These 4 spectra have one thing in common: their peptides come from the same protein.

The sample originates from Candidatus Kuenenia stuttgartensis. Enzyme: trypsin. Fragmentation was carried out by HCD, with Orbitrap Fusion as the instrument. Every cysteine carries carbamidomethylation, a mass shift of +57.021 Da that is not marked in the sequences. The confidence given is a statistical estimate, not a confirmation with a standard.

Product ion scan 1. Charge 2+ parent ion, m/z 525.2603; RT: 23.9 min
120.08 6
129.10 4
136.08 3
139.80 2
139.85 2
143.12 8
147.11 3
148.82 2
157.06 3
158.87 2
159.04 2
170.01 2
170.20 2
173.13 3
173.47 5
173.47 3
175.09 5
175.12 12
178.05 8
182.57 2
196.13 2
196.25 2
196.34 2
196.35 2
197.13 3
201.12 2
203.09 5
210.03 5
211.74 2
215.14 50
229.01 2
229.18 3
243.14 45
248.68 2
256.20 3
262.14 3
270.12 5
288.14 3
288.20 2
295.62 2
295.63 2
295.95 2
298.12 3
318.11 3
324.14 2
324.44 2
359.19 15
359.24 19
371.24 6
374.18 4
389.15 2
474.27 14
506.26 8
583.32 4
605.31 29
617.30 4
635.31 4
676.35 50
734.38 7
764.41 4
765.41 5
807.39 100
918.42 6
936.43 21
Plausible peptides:
1. LEMAMDALR 99%
Interpreted peaks:
807.39 → y7
215.14 → a2
676.35 → y6
243.14 → b2
605.31 → y5
936.43 → y8
359.24 → y3
474.27 → y4
175.12 → y1
918.42 → y8-18
175.09 → int(MA-28)
203.09 → int(MA)
374.18 → b3
318.11 → int(AMD)
288.20 → y2
389.15 → int(AMDA)

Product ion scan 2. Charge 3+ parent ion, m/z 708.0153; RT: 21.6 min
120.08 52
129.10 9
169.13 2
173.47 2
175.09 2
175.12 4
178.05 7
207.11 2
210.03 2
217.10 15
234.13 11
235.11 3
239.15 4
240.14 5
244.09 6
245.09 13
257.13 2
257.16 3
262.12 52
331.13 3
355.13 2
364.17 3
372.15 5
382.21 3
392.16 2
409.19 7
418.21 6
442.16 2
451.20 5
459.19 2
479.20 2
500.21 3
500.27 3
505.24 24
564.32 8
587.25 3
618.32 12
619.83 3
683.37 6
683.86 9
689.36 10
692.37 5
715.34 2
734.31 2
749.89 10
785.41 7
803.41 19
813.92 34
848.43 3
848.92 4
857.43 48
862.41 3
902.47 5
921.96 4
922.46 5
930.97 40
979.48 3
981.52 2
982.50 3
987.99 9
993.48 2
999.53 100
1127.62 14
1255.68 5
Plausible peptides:
1. FNFSGADQQKPVNAISGGER 99%
Interpreted peaks:
999.53 → y10
262.12 → b2
120.08 → Imm-F
857.43 → y17(2+)
930.97 → y18(2+)
813.92 → y16(2+)
505.24 → y5
803.41 → y8
217.10 → int(FS-18)
1127.62 → y11
245.09 → b2-17
618.32 → y6
234.13 → a2
749.89 → y14(2+)
689.36 → y7
987.99 → y19(2+)
683.86 → y13-17(2+)
564.32 → y11(2+)
785.41 → y15(2+)
409.19 → b3
418.21 → y4
244.09 → int(DQ)
683.37 → y13-18(2+)
692.37 → y13(2+)
902.47 → y9
922.46 → y18-17(2+)
1255.68 → y12
372.15 → int(DQQ)
848.92 → y17-17(2+)
175.12 → y1
921.96 → y18-18(2+)
257.16 → int(QK)
331.13 → int(SGAD)
848.43 → y17-18(2+)
979.48 → y19-17(2+)
500.27 → y10(2+)
982.50 → y10-17
235.11 → int(FS)
619.83 → y12-17(2+)
382.21 → int(PVNA)
479.20 → b4-17
207.11 → int(FS-28)
392.16 → b3-17
257.13 → int(QQ)
981.52 → y10-18

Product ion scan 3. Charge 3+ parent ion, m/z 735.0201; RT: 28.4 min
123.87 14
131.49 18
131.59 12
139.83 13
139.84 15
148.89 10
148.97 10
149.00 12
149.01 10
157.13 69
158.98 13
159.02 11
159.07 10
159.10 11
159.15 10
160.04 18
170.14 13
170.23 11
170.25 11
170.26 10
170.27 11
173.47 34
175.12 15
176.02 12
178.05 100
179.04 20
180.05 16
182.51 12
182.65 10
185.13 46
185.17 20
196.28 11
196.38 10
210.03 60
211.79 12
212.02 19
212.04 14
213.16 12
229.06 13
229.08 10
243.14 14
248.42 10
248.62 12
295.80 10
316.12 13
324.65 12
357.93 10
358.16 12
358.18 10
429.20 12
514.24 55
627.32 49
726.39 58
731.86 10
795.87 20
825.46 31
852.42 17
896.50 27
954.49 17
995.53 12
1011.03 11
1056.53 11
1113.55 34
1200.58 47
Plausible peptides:
1. ALEDALENFSGCAVVISHDR 99%
Interpreted peaks:
157.13 → a2
726.39 → y6
514.24 → y4
627.32 → y5
1200.58 → y11
185.13 → b2
1113.55 → y10
825.46 → y7
896.50 → y8
795.87 → y14(2+)
852.42 → y15(2+)
175.12 → y1
316.12 → int(EDA)
248.62 → y4-18(2+)
358.16 → int(LED)
429.20 → b4
1056.53 → y9

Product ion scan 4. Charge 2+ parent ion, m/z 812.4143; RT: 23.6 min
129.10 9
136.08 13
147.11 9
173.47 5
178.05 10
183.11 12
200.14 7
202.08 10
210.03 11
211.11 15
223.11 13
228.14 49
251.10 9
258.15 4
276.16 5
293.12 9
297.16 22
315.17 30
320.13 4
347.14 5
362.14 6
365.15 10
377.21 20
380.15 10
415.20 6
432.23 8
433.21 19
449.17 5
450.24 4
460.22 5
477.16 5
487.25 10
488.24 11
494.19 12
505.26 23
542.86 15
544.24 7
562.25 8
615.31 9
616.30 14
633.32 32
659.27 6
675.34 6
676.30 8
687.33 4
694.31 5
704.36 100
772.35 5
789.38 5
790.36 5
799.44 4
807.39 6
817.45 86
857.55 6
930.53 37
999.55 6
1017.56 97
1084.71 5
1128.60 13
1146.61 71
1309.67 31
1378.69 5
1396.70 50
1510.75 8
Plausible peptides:
1. INSYESLLAQQTEK 99%
Interpreted peaks:
704.36 → y6
1017.56 → y9
817.45 → y7
1146.61 → y10
1396.70 → y12
228.14 → b2
930.53 → y8
633.32 → y5
1309.67 → y11
315.17 → b3
505.26 → y4
297.16 → b3-18
377.21 → y3
211.11 → b2-17
616.30 → y5-17
223.11 → int(SY-28)
136.08 → Imm-Y
1128.60 → y10-18
494.19 → int(NSYE)
488.24 → y4-17
365.15 → int(NSY)
202.08 → int(NS)
380.15 → int(SYE)
487.25 → y4-18
129.10 → y1-18
251.10 → int(SY)
615.31 → y5-18
147.11 → y1
293.12 → int(YE)
1510.75 → y13
676.30 → b6-18
200.14 → a2
807.39 → b7
362.14 → int(SYE-18)
999.55 → y9-18
1378.69 → y12-18
789.38 → b7-18
460.22 → b4-18
276.16 → y2
790.36 → b7-17
694.31 → b6
347.14 → int(NSY-18)
687.33 → y6-17
258.15 → y2-18
799.44 → y7-18

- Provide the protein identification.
  Energy-dependent translational throttle protein EttA (oleB, Q1Q5R4, Kuenenia stuttgartiensis).

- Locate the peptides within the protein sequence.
  LEMAMDALR (149-157), INSYESLLAQQTEK (296-309), FNFSGADQQKPVNAISGGER (436-455), ALEDALENFSGCAVVISHDR (487-506).

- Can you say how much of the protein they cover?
  63 of the 561 residues, or 11%.